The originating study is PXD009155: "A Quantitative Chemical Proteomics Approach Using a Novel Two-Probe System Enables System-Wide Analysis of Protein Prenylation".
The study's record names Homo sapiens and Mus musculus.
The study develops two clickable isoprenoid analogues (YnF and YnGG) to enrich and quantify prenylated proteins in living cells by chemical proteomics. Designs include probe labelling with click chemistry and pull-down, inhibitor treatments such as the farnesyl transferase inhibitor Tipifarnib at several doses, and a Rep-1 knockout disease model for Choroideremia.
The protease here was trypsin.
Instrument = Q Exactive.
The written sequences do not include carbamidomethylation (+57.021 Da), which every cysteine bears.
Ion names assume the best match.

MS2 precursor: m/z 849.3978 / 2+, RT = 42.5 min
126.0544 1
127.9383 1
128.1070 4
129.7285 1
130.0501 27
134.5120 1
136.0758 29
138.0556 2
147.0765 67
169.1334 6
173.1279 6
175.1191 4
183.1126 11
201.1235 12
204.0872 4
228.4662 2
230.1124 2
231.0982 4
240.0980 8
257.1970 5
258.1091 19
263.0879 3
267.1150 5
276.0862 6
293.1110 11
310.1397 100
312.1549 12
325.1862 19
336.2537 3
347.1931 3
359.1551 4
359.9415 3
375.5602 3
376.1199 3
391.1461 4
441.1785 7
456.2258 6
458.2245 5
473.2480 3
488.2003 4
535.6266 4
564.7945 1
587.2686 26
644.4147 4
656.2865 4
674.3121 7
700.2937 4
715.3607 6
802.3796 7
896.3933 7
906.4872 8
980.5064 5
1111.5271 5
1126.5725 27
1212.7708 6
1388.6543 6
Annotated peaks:
147.0765: y(1)
310.1397: y(2)
441.1785: y(3)
896.3933: y(7)
1111.5271: y(9)
201.1235: b(2)
458.2245: b(4)
587.2686: b(5)
1126.5725: b(10)
1388.6543: b(12)
130.0501: y(1)-17
293.1110: y(2)-17
183.1126: b(2)-18
312.1549: b(3)-18
656.2865: b(6)-18
980.5064: b(9)-18
173.1279: a(2)
230.1124: EQ-28 internal
231.0982: TE internal
240.0980: EQ-18 internal
258.1091: EQ internal
263.0879: MM internal
325.1862: PVQ internal
359.1551: TEQ internal
391.1461: QMM internal
456.2258: PVQM internal
488.2003: TEQE internal
136.0758: imm(Y)
Best match: VTEQESKPVQMMYQ
ID confidence: confident
Also possible: none
Molecular formula: C72H116N18O25S2
Error: +0.6 ppm
Bond coverage: 8 of 13
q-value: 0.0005
Protein match: Ovalbumin (SERPINB14, P01012)
Cleavage: one end was not made by the enzyme